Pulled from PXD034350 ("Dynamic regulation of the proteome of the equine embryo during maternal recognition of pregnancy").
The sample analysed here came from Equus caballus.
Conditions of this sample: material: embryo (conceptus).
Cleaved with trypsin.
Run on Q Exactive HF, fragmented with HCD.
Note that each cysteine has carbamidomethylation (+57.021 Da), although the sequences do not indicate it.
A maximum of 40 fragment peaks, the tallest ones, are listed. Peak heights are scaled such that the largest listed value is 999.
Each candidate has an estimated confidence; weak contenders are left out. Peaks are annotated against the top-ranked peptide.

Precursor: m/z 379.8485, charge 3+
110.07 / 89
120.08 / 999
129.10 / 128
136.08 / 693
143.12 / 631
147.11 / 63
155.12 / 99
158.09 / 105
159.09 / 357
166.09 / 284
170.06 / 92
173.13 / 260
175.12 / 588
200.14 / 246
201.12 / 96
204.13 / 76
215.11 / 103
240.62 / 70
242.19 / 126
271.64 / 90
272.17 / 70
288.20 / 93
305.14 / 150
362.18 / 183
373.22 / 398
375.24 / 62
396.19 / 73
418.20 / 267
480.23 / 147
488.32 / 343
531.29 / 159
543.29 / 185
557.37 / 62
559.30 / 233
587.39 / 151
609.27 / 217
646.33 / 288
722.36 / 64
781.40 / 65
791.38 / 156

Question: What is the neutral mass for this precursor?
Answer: The calculation (m/z − 1.00728) × 3 returns 1136.524 Da.

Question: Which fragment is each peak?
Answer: 166.09 = y1; 480.23 = b4; 240.62 = b4^2; 609.27 = b5; 305.14 = b5^2; 722.36 = b6; 791.38 = b7-H2O; 396.19 = b7-H2O^2; 110.07 = imm(H); 120.08 = imm(F); 136.08 = imm(Y)

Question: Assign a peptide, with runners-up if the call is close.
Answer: ARHDELSYF, high

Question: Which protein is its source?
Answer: Cystatin domain-containing protein (A0A9L0TL07), residues 207 to 215 (not unique: other genes encoding it, 6).

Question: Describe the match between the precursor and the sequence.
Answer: Calculated m/z 379.8490 implies an error of -1.2 ppm.